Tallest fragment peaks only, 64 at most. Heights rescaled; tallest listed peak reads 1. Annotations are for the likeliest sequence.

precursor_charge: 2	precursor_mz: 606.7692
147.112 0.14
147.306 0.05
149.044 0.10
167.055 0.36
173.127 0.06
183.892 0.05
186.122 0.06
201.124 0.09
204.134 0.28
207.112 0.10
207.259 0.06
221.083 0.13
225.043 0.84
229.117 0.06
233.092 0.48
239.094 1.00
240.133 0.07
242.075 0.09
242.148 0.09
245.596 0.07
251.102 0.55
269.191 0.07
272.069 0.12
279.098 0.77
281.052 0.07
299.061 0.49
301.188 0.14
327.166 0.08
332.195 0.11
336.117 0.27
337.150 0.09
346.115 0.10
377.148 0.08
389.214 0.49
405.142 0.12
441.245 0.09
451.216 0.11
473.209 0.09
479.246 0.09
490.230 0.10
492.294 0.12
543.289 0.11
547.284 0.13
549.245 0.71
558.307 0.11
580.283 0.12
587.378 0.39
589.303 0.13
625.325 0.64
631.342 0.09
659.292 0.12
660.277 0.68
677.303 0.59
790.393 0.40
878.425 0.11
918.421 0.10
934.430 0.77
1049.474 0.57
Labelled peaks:
y9+: 934.430
b2+: 279.098
y5+: 549.245
y6-NH3+: 660.277
y6+: 677.303
y10+: 1049.474
a2+: 251.102
y4+: 389.214
y7+: 790.393
y2+: 204.134
b3+: 336.117
y1+: 147.112
b4-H2O+: 405.142
y3+: 332.195
int. QC(cam)G: 346.115
int. SL: 201.124
int. LQ: 242.148
y2-H2O+: 186.122
int. SL-CO: 173.127
Putative IDs:
* YDGSLQC(cam)GQGK - high
Elemental formula: C49H77N15O19S | Calculated mass: 1211.5241 Da | Error: -0.2 ppm | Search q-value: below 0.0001 | Protein match: Lipoprotein (B9G79_08950, A0A1Z3N883) | Residues: 53-63 | Organism: Bdellovibrio bacteriovorus | Precursor neutral mass: 1211.524 Da | Order not shown by the fragments: none

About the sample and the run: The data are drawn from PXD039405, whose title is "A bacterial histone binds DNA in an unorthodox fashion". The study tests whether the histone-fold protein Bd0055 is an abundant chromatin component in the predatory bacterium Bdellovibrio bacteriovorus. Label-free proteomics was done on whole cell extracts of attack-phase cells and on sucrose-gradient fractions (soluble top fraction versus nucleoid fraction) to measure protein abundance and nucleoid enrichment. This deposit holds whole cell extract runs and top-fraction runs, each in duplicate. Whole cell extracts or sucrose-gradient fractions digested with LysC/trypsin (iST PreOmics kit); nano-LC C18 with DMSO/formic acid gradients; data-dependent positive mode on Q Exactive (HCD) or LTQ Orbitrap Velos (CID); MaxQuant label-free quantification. Conditions of this sample: organism: Bdellovibrio bacteriovorus; material: cells; extract: whole cell extract; method: Q Exactive, HCD, 120 min gradient. Cleavage enzyme: trypsin. Fragmentation was done with HCD.